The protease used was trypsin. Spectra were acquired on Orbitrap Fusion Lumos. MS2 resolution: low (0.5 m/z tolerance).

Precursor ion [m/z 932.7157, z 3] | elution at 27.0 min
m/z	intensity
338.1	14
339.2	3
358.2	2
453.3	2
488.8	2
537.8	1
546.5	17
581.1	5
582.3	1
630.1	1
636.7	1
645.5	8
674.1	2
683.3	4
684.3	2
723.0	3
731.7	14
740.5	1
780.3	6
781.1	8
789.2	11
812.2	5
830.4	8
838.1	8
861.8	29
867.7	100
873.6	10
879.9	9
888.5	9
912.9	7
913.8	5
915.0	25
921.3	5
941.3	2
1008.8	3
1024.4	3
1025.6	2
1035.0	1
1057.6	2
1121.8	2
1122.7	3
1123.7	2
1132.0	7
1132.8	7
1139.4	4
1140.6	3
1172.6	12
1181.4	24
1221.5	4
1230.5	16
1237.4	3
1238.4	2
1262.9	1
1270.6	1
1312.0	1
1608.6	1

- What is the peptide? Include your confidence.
  * (tmt)-QK(tmt)FNDS(ph)EGDDT(ph)EETEDYR - almost certain

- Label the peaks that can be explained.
  - 861.8: y14-H3PO4++
- 1181.4: b16-H3PO4++
- 546.5: b5++
- 1230.5: b16++
- 338.1: y2
- 731.7: b9-H3PO4++
- 1172.6: b15++
- 789.2: b10-H3PO4++
- 879.9: b11-H3PO4++
- 838.1: b10++
- 645.5: b7-H3PO4++
- 780.3: b9++
- 812.2: y6
- 581.1: b6-H3PO4++
- 683.3: y5
- 1139.4: y9-H3PO4
- 1237.4: y9
- 1008.8: b13-H3PO4++
- 1024.4: y8-H3PO4
- 723.0: b8++
- 1057.6: b13++
- 941.3: y7
- 488.8: b4++
- 674.1: b8-H3PO4++
- 1025.6: y8-H3PO4 isotope
- 684.3: y5 isotope
- 358.2: b1
- 1238.4: y9 isotope

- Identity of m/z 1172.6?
  The ion observed at m/z 1172.6 is b15++. It represents the first 15 residues (QKFNDSEGDDTEETE), charge 2+.